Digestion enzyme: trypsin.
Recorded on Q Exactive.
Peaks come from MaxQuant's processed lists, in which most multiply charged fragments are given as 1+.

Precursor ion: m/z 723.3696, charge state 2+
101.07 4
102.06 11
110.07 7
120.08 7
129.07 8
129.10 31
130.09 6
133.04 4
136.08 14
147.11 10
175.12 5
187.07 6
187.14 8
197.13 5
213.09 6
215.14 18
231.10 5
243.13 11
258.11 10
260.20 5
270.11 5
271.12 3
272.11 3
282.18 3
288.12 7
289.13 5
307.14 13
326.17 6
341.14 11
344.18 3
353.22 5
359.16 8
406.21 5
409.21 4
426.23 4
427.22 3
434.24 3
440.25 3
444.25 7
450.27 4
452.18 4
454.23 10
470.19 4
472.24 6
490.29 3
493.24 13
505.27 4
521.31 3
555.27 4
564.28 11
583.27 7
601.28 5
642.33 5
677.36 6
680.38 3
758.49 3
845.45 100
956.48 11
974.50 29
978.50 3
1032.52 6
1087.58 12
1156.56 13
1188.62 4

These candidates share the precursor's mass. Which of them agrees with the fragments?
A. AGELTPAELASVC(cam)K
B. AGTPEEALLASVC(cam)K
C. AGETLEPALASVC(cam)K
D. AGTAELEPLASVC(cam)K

C - AGETLEPALASVC(cam)K. Matched b and y ions by option: 11 for A, 7 for B, 15 for C and 7 for D.

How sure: 99%
Explained peaks: 147.11 y1 | 307.14 y2 | 406.21 y3 | 493.24 y4 | 564.28 y5 | 677.36 y6 | 845.45 y8 | 974.50 y9 | 1087.58 y10 | 1188.62 y11 | 129.07 b2 | 258.11 b3 | 359.16 b4 | 472.24 b5 | 601.28 b6 | 129.10 y1-H2O | 130.09 y1-NH3 | 289.13 y2-H2O | 956.48 y9-H2O | 341.14 b4-H2O | 454.23 b5-H2O | 583.27 b6-H2O | 101.07 a2 | 444.25 a5 | 187.07 GE internal | 187.14 TL-CO internal | 197.13 TL-H2O internal | 213.09 ET-H2O internal | 215.14 TL internal | 231.10 ET internal | 243.13 LE internal | 270.11 GET-H2O internal | 282.18 PAL internal | 288.12 GET internal | 326.17 ETL-H2O internal | 344.18 ETL internal | 353.22 PALA internal | 440.25 PALAS internal | 102.06 imm E | 133.04 imm C(cam)